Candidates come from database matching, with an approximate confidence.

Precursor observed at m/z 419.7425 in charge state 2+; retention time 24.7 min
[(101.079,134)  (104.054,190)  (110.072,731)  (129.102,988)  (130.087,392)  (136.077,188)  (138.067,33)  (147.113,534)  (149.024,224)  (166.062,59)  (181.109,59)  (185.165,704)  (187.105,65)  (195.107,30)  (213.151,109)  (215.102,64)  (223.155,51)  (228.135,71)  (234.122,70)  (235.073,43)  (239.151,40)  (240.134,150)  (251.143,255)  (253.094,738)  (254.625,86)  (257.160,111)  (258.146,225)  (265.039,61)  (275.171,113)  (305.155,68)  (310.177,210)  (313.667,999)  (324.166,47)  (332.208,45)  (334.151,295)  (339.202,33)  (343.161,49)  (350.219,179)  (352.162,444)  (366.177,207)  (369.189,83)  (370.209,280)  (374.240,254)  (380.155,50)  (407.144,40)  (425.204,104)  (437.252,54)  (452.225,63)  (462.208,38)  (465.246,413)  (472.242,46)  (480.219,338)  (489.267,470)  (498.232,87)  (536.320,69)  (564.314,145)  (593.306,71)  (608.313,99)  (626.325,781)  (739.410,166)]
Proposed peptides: {"VLHDVQK": "high"}
Elemental formula: C37H63N11O11; Calculated mass: 837.4709 Da; Mass error: -0.5 ppm; Matched intensity: 77%; Bonds covered: 6 of 6; Protein: Large ribosomal subunit protein uL4 (GSPATT00023827001, Q3SEA6); Order taken from the database: none
Fragment annotation: 110.072 imm. H, 129.102 y1-H2O, 130.087 y1-NH3, 147.113 y1, 185.165 a2, 215.102 int DV, 228.135 int VQ, 253.094 int HD, 257.160 y2-H2O, 258.146 y2-NH3, 275.171 y2, 305.155 y5-NH3^2, 313.667 y5^2, 332.208 b3-H2O, 343.161 int DVQ, 350.219 b3, 352.162 int HDV, 366.177 int LHD, 370.209 y6^2, 374.240 y3, 437.252 a4, 465.246 b4, 472.242 y4-NH3, 480.219 int HDVQ, 489.267 y4, 536.320 a5, 564.314 b5, 608.313 y5-H2O, 626.325 y5, 739.410 y6

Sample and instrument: The material is from Paramecium tetraurelia. Sample conditions: material: whole-cell extract; time: beginning of sexual cycle (meiosis); medium: WGP medium, then starved; extract: anti-FLAG immunoprecipitate. Protein cleavage by trypsin. The experiment used Q Exactive as its mass spectrometer.